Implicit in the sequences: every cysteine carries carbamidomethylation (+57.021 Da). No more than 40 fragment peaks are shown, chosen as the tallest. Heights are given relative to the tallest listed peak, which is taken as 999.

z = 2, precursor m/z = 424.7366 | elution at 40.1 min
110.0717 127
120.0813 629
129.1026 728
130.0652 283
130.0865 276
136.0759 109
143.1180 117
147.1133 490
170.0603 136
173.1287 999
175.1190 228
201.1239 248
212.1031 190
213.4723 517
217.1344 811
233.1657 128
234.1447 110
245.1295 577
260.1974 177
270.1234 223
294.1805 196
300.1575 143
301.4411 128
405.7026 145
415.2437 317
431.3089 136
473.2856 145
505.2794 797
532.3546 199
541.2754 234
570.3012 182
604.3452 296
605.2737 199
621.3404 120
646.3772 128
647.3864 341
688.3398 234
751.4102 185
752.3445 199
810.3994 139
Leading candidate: PFVPNFK [99%]
Modified residues: none | Elemental formula: C43H61N9O9 | Monoisotopic mass: 847.4592 Da | Precursor mass error: -0.7 ppm | Share of listed intensity explained: 43% | Bond coverage: 5 of 6 | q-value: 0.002 | Observed mass: 847.459 Da
Matched peaks: y1 = 147.1133, y2 = 294.1805, y4 = 505.2794, y5 = 604.3452, y6 = 751.4102, b2 = 245.1295, y1-H2O = 129.1026, y1-NH3 = 130.0865, a2 = 217.1344, imm. F = 120.0813

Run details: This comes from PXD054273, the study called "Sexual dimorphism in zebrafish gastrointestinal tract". The specimen is from Danio rerio. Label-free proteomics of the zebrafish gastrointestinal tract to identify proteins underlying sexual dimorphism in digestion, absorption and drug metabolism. Recorded for this sample: material: gastrointestinal tract. Digestion was done with trypsin. Which instrument and fragmentation? Q Exactive HF and HCD.